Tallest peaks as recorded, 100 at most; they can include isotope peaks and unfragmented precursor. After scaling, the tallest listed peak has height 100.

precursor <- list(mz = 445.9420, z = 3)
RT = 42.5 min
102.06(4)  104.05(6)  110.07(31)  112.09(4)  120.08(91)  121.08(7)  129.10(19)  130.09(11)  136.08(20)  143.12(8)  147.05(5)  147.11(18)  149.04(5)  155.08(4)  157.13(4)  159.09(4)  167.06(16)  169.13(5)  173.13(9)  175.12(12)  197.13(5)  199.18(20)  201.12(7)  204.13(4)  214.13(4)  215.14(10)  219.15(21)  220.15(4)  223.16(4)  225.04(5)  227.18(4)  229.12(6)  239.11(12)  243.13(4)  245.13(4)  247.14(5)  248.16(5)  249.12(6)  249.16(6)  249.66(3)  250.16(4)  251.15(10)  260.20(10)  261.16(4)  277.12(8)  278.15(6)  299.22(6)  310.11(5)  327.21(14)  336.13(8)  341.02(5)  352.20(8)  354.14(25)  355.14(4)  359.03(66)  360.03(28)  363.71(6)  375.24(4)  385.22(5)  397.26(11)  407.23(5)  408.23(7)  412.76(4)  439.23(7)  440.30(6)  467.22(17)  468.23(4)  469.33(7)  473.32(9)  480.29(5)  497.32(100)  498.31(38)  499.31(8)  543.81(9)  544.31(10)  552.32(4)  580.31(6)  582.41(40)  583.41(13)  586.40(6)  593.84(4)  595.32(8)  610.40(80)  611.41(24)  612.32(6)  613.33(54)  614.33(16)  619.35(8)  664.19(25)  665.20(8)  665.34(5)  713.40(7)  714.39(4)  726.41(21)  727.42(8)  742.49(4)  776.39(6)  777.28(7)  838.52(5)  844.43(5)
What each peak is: y1 = 147.11, y2 = 260.20, y3 = 397.26, y4(2+) = 249.66, y5 = 613.33, y6 = 726.41, y6(2+) = 363.71, b1 = 214.13, b2 = 327.21, b3 = 440.30, b4 = 497.32, b4(2+) = 249.16, b5 = 610.40, b7 = 838.52, y1-H2O = 129.10, y1-NH3 = 130.09, y5-H2O = 595.32, b4-NH3 = 480.29, a2 = 299.22, a4 = 469.33, a5 = 582.41, internal DTH-H2O = 336.13, internal THL = 352.20, internal DTH = 354.14, internal LDTH = 467.22, immonium H = 110.07, immonium R-NH3 = 112.09, internal DTH 13C = 355.14, internal LDTH 13C = 468.23, a5 13C = 583.41, b5 13C = 611.41, y5 13C = 614.33, y6 13C = 727.42
Sequence: (+57.02)-RILGLLDTHLK 85%
Mods: carbamidomethylation on the N-terminus | Formula: C60H106N18O16 | Theoretical neutral mass: 1334.8034 Da | Error: +0.6 ppm | Matched intensity: 47% | Bonds covered: 10 of 10 | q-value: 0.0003 | Taxon: Mus musculus | Residues whose order the peaks leave open: none

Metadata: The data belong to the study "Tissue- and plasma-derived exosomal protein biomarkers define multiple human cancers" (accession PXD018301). Organisms in this study: Homo sapiens and Mus musculus. Sample conditions: strain: 4T1 (breast cancer cell line); material: exosomes from cell culture supernatant; extract: sequential ultracentrifugation, tryptic digest. The digesting enzyme was trypsin. These are HCD spectra.